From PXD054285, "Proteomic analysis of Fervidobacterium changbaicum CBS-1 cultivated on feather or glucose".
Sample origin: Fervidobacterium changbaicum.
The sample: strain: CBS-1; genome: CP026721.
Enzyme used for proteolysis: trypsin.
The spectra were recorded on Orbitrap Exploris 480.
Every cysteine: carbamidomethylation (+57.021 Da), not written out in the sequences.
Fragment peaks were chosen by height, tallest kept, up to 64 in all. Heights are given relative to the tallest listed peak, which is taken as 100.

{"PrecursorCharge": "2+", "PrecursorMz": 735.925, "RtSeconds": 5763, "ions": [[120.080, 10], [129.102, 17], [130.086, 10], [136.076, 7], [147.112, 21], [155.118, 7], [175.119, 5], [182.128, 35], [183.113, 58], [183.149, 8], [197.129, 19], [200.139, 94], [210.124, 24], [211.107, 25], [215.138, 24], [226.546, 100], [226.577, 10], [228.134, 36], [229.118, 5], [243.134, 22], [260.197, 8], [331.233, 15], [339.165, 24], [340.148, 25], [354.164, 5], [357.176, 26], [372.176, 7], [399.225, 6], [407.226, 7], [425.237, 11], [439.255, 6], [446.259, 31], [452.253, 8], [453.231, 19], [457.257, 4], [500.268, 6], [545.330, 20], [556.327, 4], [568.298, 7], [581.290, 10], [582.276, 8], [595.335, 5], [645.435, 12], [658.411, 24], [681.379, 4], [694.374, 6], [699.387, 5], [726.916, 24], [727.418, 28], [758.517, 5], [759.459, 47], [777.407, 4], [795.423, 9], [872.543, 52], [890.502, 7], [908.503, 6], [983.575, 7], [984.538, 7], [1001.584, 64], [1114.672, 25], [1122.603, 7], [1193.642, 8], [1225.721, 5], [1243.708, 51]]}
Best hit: QVEIELTLVDALK
Estimated confidence: near certain
Modifications: none; Molecular formula: C66H115N15O22; Calculated mass: 1469.8341 Da; Matched intensity: 72%; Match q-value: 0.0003; Observed mass: 1469.835 Da; Order not fixed by the main ion series: Q1-V2
Labelled peaks:
y1 +K: 147.112
y2 +L: 260.197
y3 +A: 331.233
y4 +D: 446.259
y5 +V: 545.330
y6 +L: 658.411
y7 +T: 759.459
y8 +L: 872.543
y9 +E: 1001.584
y10 +I: 1114.672
y11 +E: 1243.708
b2 +QV: 228.134
b3 +E: 357.176
y1-H2O: 129.102
y1-NH3: 130.086
y9-H2O: 983.575
b2-H2O: 210.124
b2-NH3: 211.107
b3-H2O: 339.165
b3-NH3: 340.148
b4-H2O: 452.253
b4-NH3: 453.231
b5-H2O: 581.290
b5-NH3: 582.276
b6-H2O: 694.374
b7-H2O: 795.423
b8-H2O: 908.503
b10-H2O: 1122.603
b11-H2O: 1193.642
a2: 200.139
precursor-H2O^2: 726.916
LT-H2O internal: 197.129
LT internal: 215.138
VE internal: 229.118
EI internal: 243.134
EIE-H2O internal: 354.164
EIE internal: 372.176
LVDA internal: 399.225
precursor-H2O^2 13C: 727.418